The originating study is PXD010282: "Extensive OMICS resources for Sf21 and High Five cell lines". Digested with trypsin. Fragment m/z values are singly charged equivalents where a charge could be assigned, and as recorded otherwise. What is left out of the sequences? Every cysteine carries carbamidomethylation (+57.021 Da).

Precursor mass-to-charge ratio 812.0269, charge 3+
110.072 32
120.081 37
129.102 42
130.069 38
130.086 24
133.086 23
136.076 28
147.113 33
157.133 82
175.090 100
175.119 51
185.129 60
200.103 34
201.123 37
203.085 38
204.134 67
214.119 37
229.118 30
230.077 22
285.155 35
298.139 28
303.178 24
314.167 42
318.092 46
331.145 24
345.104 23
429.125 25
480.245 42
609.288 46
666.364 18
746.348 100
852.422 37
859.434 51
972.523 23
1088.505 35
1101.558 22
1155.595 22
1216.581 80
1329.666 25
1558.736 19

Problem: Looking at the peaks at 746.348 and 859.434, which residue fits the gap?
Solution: A residue mass of 113.084, that of leucine or isoleucine (L/I), matches the observed gap of 113.086.

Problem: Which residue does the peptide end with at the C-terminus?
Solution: Lysine, K.

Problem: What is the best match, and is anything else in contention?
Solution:
- MAQSDDLDNDIDELLHEFEGK: high

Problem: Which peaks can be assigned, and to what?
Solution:
147.113 → y1+
204.134 → y2+
480.245 → y4+
609.288 → y5+
746.348 → y6+
859.434 → y7+
972.523 → y8+
1101.558 → y9+
1216.581 → y10+
1329.666 → y11+
1558.736 → y13+
203.085 → b2+
331.145 → b3+
129.102 → y1-H2O+
130.086 → y1-NH3+
175.090 → a2+
200.103 → internal AQ
201.123 → internal DL-CO
229.118 → internal DL
230.077 → internal DN
318.092 → internal SDD
345.104 → internal DND
110.072 → immonium H
120.081 → immonium F

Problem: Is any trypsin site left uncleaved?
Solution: Missed sites: 0.

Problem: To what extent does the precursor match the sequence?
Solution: Calculated m/z 812.0287 implies an error of -2.2 ppm.

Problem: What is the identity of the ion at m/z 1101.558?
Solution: m/z 1101.558 is identified as y9+, representing the last 9 residues (ELLHEFEGK), charge 1+.